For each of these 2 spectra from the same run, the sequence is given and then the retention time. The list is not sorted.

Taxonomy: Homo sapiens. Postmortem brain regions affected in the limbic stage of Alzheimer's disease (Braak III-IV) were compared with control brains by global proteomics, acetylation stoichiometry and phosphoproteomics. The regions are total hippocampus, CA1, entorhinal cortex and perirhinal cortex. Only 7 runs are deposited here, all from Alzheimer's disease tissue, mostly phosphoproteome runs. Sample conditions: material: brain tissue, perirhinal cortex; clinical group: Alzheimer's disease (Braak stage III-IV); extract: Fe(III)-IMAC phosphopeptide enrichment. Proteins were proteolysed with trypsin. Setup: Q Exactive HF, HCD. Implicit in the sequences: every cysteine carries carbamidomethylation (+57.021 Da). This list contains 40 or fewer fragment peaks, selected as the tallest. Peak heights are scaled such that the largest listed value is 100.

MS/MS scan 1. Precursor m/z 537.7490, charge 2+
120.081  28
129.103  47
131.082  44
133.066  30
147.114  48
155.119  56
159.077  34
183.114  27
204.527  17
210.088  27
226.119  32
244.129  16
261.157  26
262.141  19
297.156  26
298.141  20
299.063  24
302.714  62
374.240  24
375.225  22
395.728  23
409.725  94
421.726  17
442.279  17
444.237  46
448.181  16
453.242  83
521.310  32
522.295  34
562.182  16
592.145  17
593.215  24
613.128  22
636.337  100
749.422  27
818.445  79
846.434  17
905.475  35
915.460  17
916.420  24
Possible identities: {"ASLS(+79.97)DIGFGK": 0.90, "ASS(+79.97)LDIGFGK": 0.05}
What each peak is (best match): y(1) (147.11), y(5) (521.31), y(5) 2+ (261.16), y(6) (636.34), y(8) (916.42), b(2) (159.08), y(1)-H2O (129.10), y(8)-H3PO4 (818.45), y(8)-H3PO4 2+ (409.73), y(9)-H3PO4 (905.48), y(9)-H3PO4 2+ (453.24), a(2) (131.08), F immonium (120.08)
RT (min): 84.6

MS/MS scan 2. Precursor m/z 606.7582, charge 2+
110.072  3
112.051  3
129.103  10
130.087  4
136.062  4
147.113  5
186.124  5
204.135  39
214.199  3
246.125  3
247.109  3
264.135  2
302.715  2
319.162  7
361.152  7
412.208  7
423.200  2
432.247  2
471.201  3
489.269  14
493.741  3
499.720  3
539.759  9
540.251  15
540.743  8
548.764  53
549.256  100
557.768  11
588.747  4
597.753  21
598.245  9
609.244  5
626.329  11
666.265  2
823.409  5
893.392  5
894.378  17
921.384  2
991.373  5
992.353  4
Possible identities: {"QYS(+79.97)QHGLDGK": 0.99}
What each peak is: y(1) (147.11), y(2) (204.14), y(3) (319.16), y(4) (432.25), y(5) (489.27), y(6) (626.33), y(8) (921.38), y(1)-H2O (129.10), y(1)-NH3 (130.09), y(2)-H2O (186.12), y(8)-H3PO4 (823.41), y(8)-H3PO4 2+ (412.21), y(9)-H3PO4 2+ (493.74), b(3)-H3PO4 (361.15), b(8)-H2O (991.37), b(8)-NH3 (992.35), a(2) (264.14), precursor-H3PO4 2+ (557.77), precursor-H2O 2+ (597.75), precursor-NH3 2+ (598.25), int(HGLD) (423.20), H immonium (110.07)
RT (min): 22.6